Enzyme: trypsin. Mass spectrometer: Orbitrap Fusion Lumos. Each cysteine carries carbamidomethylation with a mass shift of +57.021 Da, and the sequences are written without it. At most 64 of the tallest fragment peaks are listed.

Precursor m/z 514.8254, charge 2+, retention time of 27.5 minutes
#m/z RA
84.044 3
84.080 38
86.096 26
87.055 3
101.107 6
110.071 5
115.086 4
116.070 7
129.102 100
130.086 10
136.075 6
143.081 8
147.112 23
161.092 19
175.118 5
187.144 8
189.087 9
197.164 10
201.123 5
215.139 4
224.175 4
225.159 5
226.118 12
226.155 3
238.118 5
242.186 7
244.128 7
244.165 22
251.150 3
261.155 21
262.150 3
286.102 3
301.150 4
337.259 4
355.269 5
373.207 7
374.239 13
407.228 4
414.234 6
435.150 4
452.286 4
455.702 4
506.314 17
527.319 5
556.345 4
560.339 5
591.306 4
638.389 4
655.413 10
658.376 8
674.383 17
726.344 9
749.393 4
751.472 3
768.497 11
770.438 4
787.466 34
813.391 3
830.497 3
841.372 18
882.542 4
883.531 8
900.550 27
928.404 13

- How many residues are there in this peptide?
  Residue count: 9.

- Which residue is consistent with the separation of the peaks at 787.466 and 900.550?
  The observed gap, 113.084, agrees with the residue mass of leucine or isoleucine (L/I), 113.084.

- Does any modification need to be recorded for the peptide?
  No, none to report.

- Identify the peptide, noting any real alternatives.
  KLLNSVLNK (99%)

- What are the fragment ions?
  imm. K-NH3 at 84.080, imm. L/I at 86.096, imm. N at 87.055, a1 at 101.107, y1-H2O at 129.102, y1-NH3 at 130.086, y1 at 147.112, b2-H2O at 224.175, b2-NH3 at 225.159, b4-H2O^2+ at 226.155, b2 at 242.186, y2-NH3 at 244.128, y2 at 261.155, int. NSV at 301.150, b3-H2O at 337.259, b3 at 355.269, y3 at 374.239, int. LNSV at 414.234, b4-NH3 at 452.286, parent-NH3^2+ at 506.314, b5 at 556.345, y5 at 560.339, b6-NH3 at 638.389, b6 at 655.413, y6 at 674.383, b7-NH3 at 751.472, b7 at 768.497, y7-NH3 at 770.438, y7 at 787.466, b8 at 882.542, y8-NH3 at 883.531, y8 at 900.550